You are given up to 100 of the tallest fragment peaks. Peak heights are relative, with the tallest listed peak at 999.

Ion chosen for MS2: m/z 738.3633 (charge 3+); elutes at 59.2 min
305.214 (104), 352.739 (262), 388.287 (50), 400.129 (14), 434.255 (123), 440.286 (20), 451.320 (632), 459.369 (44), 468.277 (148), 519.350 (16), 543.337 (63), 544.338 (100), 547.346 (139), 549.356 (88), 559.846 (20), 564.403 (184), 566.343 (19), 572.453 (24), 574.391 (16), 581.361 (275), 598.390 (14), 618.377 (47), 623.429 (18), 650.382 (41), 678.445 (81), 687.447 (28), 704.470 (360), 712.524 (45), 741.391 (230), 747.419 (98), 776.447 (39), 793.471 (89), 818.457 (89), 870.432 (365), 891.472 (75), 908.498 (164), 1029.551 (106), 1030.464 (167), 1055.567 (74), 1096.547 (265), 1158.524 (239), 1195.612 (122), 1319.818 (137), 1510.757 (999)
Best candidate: (+304.21)-YLC(+57.02)EC(+57.02)QFDDNLK(+304.21)
Posterior probability: 99%
PTMs: a TMTpro tag on the N-terminus, carbamidomethylation on C3, carbamidomethylation on C5 and a TMTpro tag on K12
Chemical formula: C84[13C]14H151N19[15N]4O30S2
Error: -4.9 ppm
Backbone bonds with an ion: 11 of 11
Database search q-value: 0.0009
Protein: Remodeling and spacing factor 1 (RSF1, Q96T23)
Taxon: Homo sapiens
Residues whose order the peaks leave open: none
Explained peaks: 305.214 tag ion, 440.286 a1, 451.320 y1, 468.277 b1, 564.403 y2, 581.361 b2, 678.445 y3, 741.391 b3, 776.447 y4-NH3, 793.471 y4, 870.432 b4, 891.472 y5-NH3, 908.498 y5, 1030.464 b5, 1055.567 y6, 1158.524 b6

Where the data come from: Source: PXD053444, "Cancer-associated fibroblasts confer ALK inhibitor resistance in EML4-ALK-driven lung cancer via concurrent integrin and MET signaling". Organism: Homo sapiens. Sample details: run type: fraction series; extract: whole proteome (no phospho-enrichment); tmt channels: vehicle (DMSO) or ALK inhibitor (AL1), monoculture or coculture with fibroblasts, 4 replicates each; fraction: 12. Digestion: trypsin. Instrument used: Q Exactive.